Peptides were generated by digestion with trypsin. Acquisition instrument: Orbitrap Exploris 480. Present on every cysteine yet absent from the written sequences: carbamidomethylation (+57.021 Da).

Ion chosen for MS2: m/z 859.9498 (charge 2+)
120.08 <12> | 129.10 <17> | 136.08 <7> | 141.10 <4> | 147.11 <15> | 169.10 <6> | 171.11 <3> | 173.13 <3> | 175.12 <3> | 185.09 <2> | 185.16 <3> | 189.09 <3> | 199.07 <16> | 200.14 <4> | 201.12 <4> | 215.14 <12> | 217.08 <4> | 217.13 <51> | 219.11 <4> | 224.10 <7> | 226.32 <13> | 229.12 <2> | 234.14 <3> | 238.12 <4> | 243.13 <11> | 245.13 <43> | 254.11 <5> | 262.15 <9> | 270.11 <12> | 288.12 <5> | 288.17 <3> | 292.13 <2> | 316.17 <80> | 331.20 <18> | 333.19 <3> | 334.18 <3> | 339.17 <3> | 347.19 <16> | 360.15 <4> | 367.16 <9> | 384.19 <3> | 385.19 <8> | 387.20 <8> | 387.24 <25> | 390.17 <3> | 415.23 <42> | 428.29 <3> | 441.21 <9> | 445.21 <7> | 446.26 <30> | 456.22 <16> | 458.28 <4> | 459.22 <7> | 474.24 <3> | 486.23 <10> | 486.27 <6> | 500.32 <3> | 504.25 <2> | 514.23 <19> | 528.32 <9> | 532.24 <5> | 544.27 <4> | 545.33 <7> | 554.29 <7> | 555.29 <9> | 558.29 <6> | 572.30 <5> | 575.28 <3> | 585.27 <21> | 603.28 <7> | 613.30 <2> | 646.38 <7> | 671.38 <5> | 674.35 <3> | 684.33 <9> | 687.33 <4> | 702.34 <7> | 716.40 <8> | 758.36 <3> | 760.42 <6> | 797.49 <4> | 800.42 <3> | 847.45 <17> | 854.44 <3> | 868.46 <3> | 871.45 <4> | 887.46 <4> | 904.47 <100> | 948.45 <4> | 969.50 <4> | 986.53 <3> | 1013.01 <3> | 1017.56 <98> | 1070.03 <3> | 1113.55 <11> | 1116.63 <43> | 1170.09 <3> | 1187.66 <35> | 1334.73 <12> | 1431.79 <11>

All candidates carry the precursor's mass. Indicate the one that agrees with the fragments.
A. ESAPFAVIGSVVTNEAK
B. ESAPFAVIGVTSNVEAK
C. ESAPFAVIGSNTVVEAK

ESAPFAVIGSNTVVEAK, listed as C. Match counts for b and y ions: 16 for A, 16 for B and 19 for C.

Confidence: 0.99
What each peak is:
| m/z | ion |
|---|---|
| 120.08 | imm. F |
| 129.10 | y1-H2O |
| 141.10 | internal AP-CO |
| 147.11 | y1 |
| 169.10 | internal AP |
| 171.11 | internal AV |
| 189.09 | a2 |
| 199.07 | b2-H2O |
| 200.14 | y2-H2O |
| 201.12 | y2-NH3 |
| 217.08 | b2 |
| 217.13 | internal PF-CO |
| 219.11 | internal FA |
| 229.12 | internal VE |
| 245.13 | internal PF |
| 270.11 | b3-H2O |
| 288.12 | b3 |
| 316.17 | internal APF |
| 347.19 | y3 |
| 360.15 | internal GSNT |
| 367.16 | b4-H2O |
| 387.20 | internal APFA |
| 415.23 | internal PFAV |
| 446.26 | y4 |
| 504.25 | a5 |
| 514.23 | b5-H2O |
| 528.32 | internal PFAVI |
| 532.24 | b5 |
| 545.33 | y5 |
| 575.28 | a6 |
| 585.27 | b6-H2O |
| 603.28 | b6 |
| 646.38 | y6 |
| 674.35 | a7 |
| 684.33 | b7-H2O |
| 702.34 | b7 |
| 716.40 | y14²⁺ |
| 760.42 | y7 |
| 847.45 | y8 |
| 854.44 | b9-H2O |
| 904.47 | y9 |
| 1017.56 | y10 |
| 1116.63 | y11 |
| 1187.66 | y12 |
| 1334.73 | y13 |
| 1431.79 | y14 |